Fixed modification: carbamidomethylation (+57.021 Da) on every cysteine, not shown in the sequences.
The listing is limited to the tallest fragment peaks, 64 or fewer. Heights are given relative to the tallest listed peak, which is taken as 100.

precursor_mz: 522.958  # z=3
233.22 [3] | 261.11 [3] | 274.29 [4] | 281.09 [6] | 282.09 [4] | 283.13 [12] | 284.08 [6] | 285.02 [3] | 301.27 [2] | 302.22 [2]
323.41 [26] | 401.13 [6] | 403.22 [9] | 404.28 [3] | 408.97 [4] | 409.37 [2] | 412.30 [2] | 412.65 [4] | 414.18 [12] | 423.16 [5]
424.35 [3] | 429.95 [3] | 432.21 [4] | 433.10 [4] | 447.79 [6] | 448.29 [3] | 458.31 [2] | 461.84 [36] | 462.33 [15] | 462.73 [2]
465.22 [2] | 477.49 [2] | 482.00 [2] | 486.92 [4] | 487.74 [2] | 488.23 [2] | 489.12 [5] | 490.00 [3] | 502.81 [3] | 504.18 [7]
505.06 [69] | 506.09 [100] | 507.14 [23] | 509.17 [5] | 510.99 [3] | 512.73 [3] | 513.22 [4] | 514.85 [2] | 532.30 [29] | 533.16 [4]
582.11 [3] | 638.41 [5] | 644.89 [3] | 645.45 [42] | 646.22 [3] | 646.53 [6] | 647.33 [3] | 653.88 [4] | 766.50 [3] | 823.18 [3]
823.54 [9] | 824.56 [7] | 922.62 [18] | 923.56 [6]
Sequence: LFYTLGAGVIEEVR
Confidence: 99%
Not ruled out: n/a
PTMs: none
Molecular formula: C73H115N17O21
Monoisotopic mass: 1565.8453 Da
Explained intensity: 34%
Backbone bonds with an ion: 8 of 13
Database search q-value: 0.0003
Precursor neutral mass: 1565.852 Da
Order not shown by the fragments: L1-F2, Y3-L5, G6-A7, V13-R14
Annotated peaks: 274.29 is y2; 403.22 is y3; 532.30 is y4; 645.45 is y5; 323.41 is y5^2; 653.88 is y12^2; 638.41 is b5; 766.50 is b7; 823.54 is b8; 922.62 is b9; 461.84 is b9^2; 233.22 is a2; 404.28 is y3 13C; 533.16 is y4 13C; 923.56 is b9 13C

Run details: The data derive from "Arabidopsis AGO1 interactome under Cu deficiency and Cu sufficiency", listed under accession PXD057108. The sample was obtained from Arabidopsis thaliana. Proteins were subjected to digestion with trypsin. How were the spectra acquired? On Orbitrap Fusion, using CID. Fragment m/z values are accurate only to about 0.5.